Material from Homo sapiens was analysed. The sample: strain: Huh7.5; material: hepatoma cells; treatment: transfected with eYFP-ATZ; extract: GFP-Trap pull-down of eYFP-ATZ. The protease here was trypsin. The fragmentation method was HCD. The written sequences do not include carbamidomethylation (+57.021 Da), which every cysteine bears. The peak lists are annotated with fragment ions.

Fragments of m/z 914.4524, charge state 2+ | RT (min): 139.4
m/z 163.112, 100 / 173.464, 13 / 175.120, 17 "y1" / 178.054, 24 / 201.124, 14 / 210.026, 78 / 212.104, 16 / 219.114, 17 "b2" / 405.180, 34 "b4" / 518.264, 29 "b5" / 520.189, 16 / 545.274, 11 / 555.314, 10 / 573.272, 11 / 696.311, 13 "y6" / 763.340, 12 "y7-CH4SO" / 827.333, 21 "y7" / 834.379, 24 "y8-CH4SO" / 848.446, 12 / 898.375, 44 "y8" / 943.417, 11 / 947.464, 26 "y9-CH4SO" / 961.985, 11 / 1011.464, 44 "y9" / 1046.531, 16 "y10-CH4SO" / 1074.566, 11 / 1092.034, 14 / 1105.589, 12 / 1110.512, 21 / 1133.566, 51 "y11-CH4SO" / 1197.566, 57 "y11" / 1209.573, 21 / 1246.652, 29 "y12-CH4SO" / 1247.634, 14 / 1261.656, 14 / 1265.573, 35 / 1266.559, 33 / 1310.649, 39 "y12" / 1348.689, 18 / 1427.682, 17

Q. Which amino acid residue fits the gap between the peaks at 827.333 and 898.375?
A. The gap amounts to 71.042; the matching residue is alanine (A) at residue mass 71.037.

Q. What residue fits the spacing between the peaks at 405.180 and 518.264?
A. Measured gap 113.084 versus residue mass 113.084: a match to leucine or isoleucine (L/I).

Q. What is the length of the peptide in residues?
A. The peptide has 17 residues.

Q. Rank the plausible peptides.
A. FAADIISVLAMTM[+15.9949]SGER, probable, 95%; alternatively FAADIISVLAM[+15.9949]TMSGER, outside chance, 5%

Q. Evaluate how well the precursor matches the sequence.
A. Taking 914.4526 as the calculated m/z, the error equals -0.2 ppm.

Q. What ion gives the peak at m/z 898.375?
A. The signal at m/z 898.375 corresponds to y8, namely the last 8 residues (AMTMSGER), charge 1+.

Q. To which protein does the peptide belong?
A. 26S proteasome non-ATPase regulatory subunit 2 (PSMD2, Q13200), residues 121 to 137.